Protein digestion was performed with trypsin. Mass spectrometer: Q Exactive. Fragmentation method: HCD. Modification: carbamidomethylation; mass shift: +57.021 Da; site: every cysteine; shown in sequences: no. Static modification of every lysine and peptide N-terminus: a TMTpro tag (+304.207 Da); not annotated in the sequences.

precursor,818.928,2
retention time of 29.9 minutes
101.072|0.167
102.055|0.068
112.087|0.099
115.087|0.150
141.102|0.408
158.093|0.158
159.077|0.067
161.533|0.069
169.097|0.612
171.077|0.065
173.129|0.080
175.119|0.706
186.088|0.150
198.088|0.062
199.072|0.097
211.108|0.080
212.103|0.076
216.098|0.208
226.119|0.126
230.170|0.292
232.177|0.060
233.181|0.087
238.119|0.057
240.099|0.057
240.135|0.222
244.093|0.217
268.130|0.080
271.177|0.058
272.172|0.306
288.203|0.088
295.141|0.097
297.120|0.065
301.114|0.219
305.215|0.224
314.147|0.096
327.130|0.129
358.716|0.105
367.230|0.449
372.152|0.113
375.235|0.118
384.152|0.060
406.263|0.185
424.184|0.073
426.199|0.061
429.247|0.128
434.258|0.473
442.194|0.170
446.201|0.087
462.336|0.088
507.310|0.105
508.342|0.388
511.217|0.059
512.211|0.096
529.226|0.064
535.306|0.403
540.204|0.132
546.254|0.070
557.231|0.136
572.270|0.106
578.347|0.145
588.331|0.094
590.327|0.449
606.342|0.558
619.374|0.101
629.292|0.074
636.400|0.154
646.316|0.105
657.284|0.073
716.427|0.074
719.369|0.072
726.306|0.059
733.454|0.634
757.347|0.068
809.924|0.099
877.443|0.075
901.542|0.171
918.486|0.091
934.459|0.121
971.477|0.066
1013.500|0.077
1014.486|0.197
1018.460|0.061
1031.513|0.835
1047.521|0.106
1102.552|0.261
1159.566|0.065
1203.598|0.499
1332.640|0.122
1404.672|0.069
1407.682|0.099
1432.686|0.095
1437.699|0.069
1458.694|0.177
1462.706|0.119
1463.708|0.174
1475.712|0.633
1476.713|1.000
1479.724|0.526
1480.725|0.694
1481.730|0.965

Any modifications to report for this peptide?
No modifications to list.

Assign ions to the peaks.
Imm-Q	101.072
Imm-E	102.055
Imm-R-NH3	112.087
y1-NH3	158.093
y1	175.119
int GGT-H2O	198.088
int PGG	212.103
int GGT	216.098
int APG	226.119
y2-NH3	271.177
y2	288.203
cleaved tag	305.215
y3	375.235
a1	406.263
b1	434.258
int PGGTE	442.194
a2	507.310
int PGGTES	529.226
b2	535.306
a3	578.347
b3-H2O	588.331
y5	590.327
b3	606.342
y6	719.369
precursor-H2O²⁺	809.924
y8	877.443
b7	918.486
y9	934.459
y10-H2O	1013.500
y10-NH3	1014.486
y10	1031.513
b8	1047.521
y11	1102.552
y12	1203.598

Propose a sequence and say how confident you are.
#1 ETAPGGTESQSLR, confident, 99%